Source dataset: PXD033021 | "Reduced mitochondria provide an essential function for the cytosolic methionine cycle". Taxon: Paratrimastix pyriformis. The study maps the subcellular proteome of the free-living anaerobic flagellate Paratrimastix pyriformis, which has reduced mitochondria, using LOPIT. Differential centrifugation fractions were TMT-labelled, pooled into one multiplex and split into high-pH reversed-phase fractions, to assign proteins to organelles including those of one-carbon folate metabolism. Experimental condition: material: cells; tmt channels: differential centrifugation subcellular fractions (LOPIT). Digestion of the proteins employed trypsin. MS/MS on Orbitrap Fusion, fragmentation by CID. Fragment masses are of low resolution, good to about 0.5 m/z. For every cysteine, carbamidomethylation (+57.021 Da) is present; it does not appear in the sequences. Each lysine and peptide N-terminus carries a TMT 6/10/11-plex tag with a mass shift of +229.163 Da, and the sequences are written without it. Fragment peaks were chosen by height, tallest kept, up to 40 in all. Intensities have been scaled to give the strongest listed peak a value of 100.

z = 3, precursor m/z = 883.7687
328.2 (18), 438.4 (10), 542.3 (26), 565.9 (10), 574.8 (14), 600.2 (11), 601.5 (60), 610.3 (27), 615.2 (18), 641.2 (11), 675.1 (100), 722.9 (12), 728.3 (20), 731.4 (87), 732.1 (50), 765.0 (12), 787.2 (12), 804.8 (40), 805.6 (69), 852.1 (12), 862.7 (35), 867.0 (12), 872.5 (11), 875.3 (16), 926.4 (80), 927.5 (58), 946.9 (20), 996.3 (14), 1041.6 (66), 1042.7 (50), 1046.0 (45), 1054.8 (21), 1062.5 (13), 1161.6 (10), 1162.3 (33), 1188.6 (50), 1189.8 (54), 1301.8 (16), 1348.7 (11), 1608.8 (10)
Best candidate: EVAAQFADSAELFDPSTVDVTAH
Estimated probability: 0.99
Theoretical neutral mass: 2648.2809 Da | Precursor mass error: +1.3 ppm | Bond coverage: 11 of 22 | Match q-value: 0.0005 | Termini: one end was not made by the enzyme | Order taken from the database: E1-A4, A7-A10, P15-T17, D19-V20, T21-H23
Explained peaks:
675.1 b11^2+
731.4 b12^2+
926.4 y9
1041.6 y10
927.5 y9 13C
1042.7 y10 13C
1188.6 y11
804.8 b13^2+
862.7 b14^2+
610.3 b10^2+
542.3 y5
1054.8 b18^2+
728.3 b5
328.2 y3
875.3 b6
1301.8 y12
996.3 b17-18^2+
600.2 b4
1348.7 b11
641.2 y6
438.4 b6^2+
1608.8 b13
1161.6 b20^2+